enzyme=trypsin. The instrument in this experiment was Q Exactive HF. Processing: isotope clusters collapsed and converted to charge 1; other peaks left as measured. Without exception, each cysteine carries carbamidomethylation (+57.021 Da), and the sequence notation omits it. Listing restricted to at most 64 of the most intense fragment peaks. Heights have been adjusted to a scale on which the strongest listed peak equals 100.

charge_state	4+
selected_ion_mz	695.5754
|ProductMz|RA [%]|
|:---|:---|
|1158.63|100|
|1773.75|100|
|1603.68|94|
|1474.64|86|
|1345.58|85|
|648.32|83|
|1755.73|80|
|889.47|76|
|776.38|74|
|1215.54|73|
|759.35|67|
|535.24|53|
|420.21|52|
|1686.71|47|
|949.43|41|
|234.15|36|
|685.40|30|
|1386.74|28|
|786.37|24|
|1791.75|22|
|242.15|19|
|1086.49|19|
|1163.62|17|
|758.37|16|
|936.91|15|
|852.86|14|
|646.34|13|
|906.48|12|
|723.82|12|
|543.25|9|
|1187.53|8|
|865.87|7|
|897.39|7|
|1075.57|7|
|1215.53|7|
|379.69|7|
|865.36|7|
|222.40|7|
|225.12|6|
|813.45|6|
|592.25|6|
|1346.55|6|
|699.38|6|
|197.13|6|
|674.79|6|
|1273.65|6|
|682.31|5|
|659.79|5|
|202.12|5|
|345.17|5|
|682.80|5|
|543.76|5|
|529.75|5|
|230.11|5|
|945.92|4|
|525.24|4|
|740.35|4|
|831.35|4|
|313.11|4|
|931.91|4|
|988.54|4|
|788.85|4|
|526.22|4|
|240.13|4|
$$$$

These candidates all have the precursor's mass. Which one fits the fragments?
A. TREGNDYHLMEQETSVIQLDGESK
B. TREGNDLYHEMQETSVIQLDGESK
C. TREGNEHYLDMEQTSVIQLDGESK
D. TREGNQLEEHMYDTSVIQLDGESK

Answer: B

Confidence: very strong, 99%
Identified fragments:
* 234.15 = y2
* 242.15 = IQ internal
* 345.17 = y3-H2O
* 379.69 = y7-H2O++
* 420.21 = y4
* 535.24 = y5
* 543.76 = b9++
* 648.32 = y6
* 758.37 = y7-H2O
* 759.35 = y7-NH3
* 776.38 = y7
* 786.37 = b7
* 852.86 = b14++
* 889.47 = y8
* 936.91 = b16-H2O++
* 945.92 = b16++
* 949.43 = b8
* 988.54 = y9
* 1075.57 = y10
* 1086.49 = b9
* 1215.54 = b10
* 1474.64 = b12
* 1603.68 = b13
* 1686.71 = b14-H2O
* 1773.75 = b15-H2O
* 1791.75 = b15